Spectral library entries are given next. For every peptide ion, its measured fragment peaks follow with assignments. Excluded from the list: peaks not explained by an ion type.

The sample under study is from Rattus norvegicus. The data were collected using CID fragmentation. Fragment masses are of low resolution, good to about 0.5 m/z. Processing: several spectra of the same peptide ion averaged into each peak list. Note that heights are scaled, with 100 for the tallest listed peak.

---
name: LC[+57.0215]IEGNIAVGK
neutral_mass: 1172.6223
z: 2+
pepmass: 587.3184
mass: [204.1,246.1,274.1,303.2,374.3,375.4,387.2,488.3,516.1,517.0,531.1,601.3,658.3,659.4,670.3,671.4,783.3,787.4,788.5,800.4,854.4,871.5,900.4,901.5,970.4,971.4,1027.5]
rel: [12,2,32,8,9,2,11,3,10,3,15,2,32,6,3,2,6,50,17,3,7,5,100,37,15,6,2]
assignment: ["y2","a2","b2","y3","y4","y4 isotope","b3","a4","b4","b4 isotope","y10^2+","y6","y7","y7 isotope","b6-NH3","b6-NH3 isotope","b7-NH3","y8","y8 isotope","b7","b8-NH3","b8","y9","y9 isotope","b9","b9 isotope","b10"]
Chance of being right: 99%

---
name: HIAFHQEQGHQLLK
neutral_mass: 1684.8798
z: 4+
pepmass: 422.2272
mass: [147.1,223.2,251.2,322.2,367.8,373.3,396.0,412.4,438.8,469.3,479.6,484.3,501.3,502.3,514.3,517.2,541.0,593.5,606.3,657.3,713.9]
rel: [8,11,16,7,27,5,49,18,100,24,58,13,15,6,52,38,17,12,13,15,12]
assignment: ["y1","a2","b2","b3","b6^2+","y3","b10^3+","y7^2+","b11^3+","b4","y12^3+","y4-NH3","y4","y4 isotope","b13^3+","y13^3+","y9^2+","b10^2+","b5","b11^2+","b12^2+"]
Chance of being right: 99%